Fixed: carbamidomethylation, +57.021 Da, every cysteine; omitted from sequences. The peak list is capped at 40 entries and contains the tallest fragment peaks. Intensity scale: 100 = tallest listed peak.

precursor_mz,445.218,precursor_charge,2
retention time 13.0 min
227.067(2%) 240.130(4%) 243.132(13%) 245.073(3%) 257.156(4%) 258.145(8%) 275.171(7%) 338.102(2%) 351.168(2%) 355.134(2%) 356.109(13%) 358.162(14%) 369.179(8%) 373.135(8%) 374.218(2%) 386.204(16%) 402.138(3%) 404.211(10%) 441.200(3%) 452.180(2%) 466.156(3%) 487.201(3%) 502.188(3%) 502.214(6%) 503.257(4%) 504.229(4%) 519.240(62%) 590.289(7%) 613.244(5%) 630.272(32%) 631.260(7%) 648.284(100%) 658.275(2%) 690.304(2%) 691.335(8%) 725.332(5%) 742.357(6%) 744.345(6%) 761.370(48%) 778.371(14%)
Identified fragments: 275.171 y2+, 404.211 y3+, 519.240 y4+, 648.284 y5+, 761.370 y6+, 258.145 y2-NH3+, 386.204 y3-H2O+, 502.214 y4-NH3+, 630.272 y5-H2O+, 631.260 y5-NH3+, 744.345 y6-NH3+, 243.132 internal LE, 358.162 internal LED, 373.135 internal DEQ, 487.201 internal LEDE
Proposed peptides:
1. GALEDEQK, probability 0.99
Formula: C36H60N10O16
Explained intensity: 75%
Cleavages seen: 5 of 7
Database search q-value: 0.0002
Taxon: Caulobacter vibrioides
Precursor neutral mass: 888.421 Da
Order not fixed by the main ion series: G1-A2, Q7-K8

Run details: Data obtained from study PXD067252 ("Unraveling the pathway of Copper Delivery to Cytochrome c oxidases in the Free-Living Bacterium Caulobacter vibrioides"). The material is from Caulobacter vibrioides NA1000. Digestion: trypsin. The data come from timsTOF Pro.